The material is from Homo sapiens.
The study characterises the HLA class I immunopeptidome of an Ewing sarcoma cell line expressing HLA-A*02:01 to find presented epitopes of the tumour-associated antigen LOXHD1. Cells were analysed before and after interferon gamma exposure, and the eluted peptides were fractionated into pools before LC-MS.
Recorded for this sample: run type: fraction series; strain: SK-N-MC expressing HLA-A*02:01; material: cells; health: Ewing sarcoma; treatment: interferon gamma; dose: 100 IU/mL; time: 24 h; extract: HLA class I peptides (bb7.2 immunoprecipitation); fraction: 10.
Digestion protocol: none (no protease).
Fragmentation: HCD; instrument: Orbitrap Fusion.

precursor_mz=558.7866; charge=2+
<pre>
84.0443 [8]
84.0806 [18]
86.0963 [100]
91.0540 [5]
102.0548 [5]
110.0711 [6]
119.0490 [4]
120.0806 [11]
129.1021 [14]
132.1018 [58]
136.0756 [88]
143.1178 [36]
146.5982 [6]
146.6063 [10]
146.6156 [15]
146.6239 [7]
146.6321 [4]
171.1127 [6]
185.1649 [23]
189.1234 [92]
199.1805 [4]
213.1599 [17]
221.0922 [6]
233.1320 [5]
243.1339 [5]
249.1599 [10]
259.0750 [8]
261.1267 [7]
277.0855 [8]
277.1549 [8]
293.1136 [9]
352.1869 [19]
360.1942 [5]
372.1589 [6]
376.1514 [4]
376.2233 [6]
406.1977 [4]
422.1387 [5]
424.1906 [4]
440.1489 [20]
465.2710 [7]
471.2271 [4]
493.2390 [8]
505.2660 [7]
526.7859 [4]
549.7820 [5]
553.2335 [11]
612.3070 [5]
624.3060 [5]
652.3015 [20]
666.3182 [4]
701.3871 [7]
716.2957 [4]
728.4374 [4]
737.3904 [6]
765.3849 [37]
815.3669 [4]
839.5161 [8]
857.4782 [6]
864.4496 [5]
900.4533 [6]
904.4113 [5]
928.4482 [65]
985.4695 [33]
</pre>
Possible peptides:
1) VLYEM[Oxidation]LYGL - near certain, 99%
Molecular formula: C53H81N9O15S; Precursor error: +1.2 ppm
Identified fragments: 132.1018 = y1, 189.1234 = y2, 352.1869 = y3, 465.2710 = y4, 612.3070 = y5, 904.4113 = y7, 213.1599 = b2, 376.2233 = b3, 505.2660 = b4, 652.3015 = b5, 765.3849 = b6, 928.4482 = b7, 985.4695 = b8, 171.1127 = y2-H2O, 701.3871 = b6-CH4SO, 864.4496 = b7-CH4SO, 185.1649 = a2, 624.3060 = a5, 737.3904 = a6, 900.4533 = a7, 526.7859 = precursor-CH4SO^2+, 549.7820 = precursor-H2O^2+, 221.0922 = int(YG), 233.1320 = int(M[Oxidation]L-CO), 249.1599 = int(LY-CO), 259.0750 = int(EM[Oxidation]-H2O), 261.1267 = int(M[Oxidation]L), 277.0855 = int(EM[Oxidation]), 277.1549 = int(LY), 293.1136 = int(YE), 406.1977 = int(LYE), 422.1387 = int(YEM[Oxidation]-H2O), 424.1906 = int(M[Oxidation]LY), 440.1489 = int(YEM[Oxidation]), 553.2335 = int(LYEM[Oxidation]), 84.0443 = imm(E-H2O), 86.0963 = imm(L/I), 102.0548 = imm(E), 136.0756 = imm(Y)